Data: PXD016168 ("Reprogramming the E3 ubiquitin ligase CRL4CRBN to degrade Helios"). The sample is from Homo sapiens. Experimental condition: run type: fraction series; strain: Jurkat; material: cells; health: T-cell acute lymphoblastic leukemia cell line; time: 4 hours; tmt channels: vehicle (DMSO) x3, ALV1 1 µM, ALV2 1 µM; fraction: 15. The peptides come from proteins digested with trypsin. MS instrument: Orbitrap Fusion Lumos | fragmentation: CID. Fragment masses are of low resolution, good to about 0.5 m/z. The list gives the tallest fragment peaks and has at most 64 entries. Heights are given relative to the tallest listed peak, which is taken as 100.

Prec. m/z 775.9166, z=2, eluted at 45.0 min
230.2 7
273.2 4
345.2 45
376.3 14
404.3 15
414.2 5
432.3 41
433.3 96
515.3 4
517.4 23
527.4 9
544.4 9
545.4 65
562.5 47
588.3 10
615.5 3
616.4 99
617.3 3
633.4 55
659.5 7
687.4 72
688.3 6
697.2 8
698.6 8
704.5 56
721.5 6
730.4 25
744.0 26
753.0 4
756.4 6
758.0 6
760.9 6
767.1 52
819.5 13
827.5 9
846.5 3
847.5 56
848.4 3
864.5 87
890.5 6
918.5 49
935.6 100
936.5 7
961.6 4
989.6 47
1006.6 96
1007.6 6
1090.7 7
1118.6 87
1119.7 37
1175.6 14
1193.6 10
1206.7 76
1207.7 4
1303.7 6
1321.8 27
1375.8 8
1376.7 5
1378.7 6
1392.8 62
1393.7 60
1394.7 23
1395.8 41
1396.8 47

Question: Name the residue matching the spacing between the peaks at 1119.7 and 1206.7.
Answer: The distance between the peaks is 87.0, which fits the residue mass of serine (S), 87.0.

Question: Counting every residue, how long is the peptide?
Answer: 11 residues long.

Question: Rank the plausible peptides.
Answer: {"(tmt)-DSLAAC(cam)AAEGK(tmt)": 0.99}

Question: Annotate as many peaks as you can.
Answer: y1 (376.3); y2 (433.3); y3 (562.5); y4 (633.4); y5 (704.5); y6 (864.5); y7 (935.6); y8 (1006.6); y9 (1119.7); y10 (1206.7); b1 (345.2); b2 (432.3); b3 (545.4); b4 (616.4); b5 (687.4); b6 (847.5); b7 (918.5); b8 (989.6); b9 (1118.6); b10 (1175.6); y3-H2O (544.4); y4-H2O (615.5); y6-H2O (846.5); b2-H2O (414.2); b3-H2O (527.4); a2 (404.3); a3 (517.4); a4 (588.3); a5 (659.5); a6 (819.5); a7 (890.5); a8 (961.6); a9 (1090.7); prec-H2O++ (767.1); b4 13C (617.3); b5 13C (688.3); b6 13C (848.4); y7 13C (936.5); y8 13C (1007.6); y10 13C (1207.7)

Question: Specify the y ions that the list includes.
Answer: y1, y2, y3, y4, y5, y6, y7, y8, y9 and y10.